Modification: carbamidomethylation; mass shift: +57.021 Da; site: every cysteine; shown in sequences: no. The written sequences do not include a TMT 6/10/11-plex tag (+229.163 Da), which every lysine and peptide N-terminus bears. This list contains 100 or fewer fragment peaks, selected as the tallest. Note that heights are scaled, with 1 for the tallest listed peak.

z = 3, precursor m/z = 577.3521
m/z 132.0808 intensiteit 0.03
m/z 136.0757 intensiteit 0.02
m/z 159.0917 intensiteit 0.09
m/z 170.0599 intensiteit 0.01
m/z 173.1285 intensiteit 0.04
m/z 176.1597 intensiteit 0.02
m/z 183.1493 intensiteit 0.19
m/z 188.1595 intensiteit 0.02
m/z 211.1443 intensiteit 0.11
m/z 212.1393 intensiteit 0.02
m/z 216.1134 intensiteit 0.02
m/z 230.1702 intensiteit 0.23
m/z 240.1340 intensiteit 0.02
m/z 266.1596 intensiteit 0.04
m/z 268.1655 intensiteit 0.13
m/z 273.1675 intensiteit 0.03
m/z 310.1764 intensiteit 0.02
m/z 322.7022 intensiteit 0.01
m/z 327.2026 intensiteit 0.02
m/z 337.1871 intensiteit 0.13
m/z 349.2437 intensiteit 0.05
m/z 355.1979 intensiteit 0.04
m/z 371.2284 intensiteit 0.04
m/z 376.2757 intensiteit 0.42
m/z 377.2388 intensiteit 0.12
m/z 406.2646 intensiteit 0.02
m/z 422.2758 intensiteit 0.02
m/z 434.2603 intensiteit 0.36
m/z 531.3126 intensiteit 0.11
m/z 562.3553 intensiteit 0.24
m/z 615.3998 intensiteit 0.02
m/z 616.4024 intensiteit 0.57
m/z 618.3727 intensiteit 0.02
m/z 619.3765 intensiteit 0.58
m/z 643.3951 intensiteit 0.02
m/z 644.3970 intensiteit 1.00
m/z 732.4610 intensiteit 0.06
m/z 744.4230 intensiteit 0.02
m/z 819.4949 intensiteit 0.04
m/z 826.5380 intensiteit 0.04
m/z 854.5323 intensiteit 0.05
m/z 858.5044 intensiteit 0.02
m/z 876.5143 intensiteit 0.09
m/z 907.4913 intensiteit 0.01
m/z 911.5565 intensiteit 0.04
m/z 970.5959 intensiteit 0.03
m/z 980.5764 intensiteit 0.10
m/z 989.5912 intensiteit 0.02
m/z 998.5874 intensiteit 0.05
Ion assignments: 159.0917 is Imm-W; 183.1493 is int. PI-CO; 211.1443 is int. PI; 230.1702 is tag ion; 268.1655 is int. GPI; 273.1675 is y2-NH3^2+; 349.2437 is a1; 355.1979 is int. PLGS; 371.2284 is int. LGSL; 376.2757 is y1; 377.2388 is b1; 406.2646 is a2; 434.2603 is b2; 531.3126 is b3; 562.3553 is y2; 616.4024 is a4; 619.3765 is y3; 644.3970 is b4; 732.4610 is y4; 819.4949 is y5; 826.5380 is a6; 854.5323 is b6; 858.5044 is y6-H2O; 876.5143 is y6; 911.5565 is b7; 970.5959 is a8; 980.5764 is b8-H2O; 989.5912 is y7; 998.5874 is b8
Top candidate: FGPIPLGSLGWK (0.99)
PTMs: only the fixed ones; Formula: C79[13C]8H134N16[15N]2O18; Theoretical neutral mass: 1729.0333 Da; Precursor mass error: +0.7 ppm; Share of listed intensity explained: 90%; Measured neutral mass: 1729.034 Da

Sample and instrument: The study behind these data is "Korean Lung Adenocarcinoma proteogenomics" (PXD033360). Source species: Homo sapiens. The sample: material: lung tissue; clinical group: never-smoker lung adenocarcinoma without EGFR or ALK alteration; extract: tryptic peptides, high-pH reversed-phase fraction, global proteome; fraction: 11. Digestion of the proteins employed trypsin. Mass spectrometer Q Exactive, fragmentation HCD.